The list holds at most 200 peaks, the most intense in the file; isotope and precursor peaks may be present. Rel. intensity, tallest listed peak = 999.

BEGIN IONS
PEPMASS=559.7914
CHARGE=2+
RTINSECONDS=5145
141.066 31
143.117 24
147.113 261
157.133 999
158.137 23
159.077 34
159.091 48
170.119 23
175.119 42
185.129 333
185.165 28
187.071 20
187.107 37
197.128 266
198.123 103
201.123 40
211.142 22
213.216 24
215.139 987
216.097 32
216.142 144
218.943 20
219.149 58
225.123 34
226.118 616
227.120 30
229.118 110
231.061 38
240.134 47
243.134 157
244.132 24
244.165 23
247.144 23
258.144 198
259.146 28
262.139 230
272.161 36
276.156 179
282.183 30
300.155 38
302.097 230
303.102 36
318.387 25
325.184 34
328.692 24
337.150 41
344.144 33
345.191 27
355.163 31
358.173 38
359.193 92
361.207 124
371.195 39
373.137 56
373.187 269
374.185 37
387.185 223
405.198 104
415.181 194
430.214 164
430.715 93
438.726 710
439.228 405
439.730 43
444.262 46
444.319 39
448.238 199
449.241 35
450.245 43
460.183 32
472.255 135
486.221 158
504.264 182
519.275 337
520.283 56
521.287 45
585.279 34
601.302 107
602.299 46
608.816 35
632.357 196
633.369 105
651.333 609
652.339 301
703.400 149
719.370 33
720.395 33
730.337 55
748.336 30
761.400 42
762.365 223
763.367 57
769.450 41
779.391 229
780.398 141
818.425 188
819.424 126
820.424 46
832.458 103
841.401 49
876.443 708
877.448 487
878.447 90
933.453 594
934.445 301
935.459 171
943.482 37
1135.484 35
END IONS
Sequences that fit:
1) ELPQFVEEK | secure
PTMs: none
Formula: C51H79N11O17
Mass error: +2.4 ppm
Explained intensity: 47%
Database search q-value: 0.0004
Source protein: AsmA-like C-terminal domain-containing protein (B9G79_08175, A0A1Z3N7U6)
Protein positions: 640-648
Species: Bdellovibrio bacteriovorus
Order not fixed by the main ion series: E1-L2
Annotation: 147.113 = y1, 215.139 = a2, 216.142 = a2 isotope, 225.123 = b2-H2O, 243.134 = b2, 258.144 = y2-H2O, 259.146 = y2-H2O isotope, 276.156 = y2, 373.187 = internal-PQF, 387.185 = y3-H2O, 405.198 = y3, 430.214 = y7-NH3++, 430.715 = y7-NH3++ isotope, 438.726 = y7++, 439.228 = y7++ isotope, 439.730 = y7++ 2nd isotope, 472.255 = internal-PQFV, 504.264 = y4, 651.333 = y5, 652.339 = y5 isotope, 730.337 = internal-PQFVEE, 762.365 = y6-NH3, 763.367 = y6-NH3 isotope, 779.391 = y6, 780.398 = y6 isotope, 876.443 = y7, 877.448 = y7 isotope, 878.447 = y7 2nd isotope

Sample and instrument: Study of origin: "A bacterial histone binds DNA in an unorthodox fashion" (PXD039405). Digestion was done with trypsin. Fragmentation was done with HCD.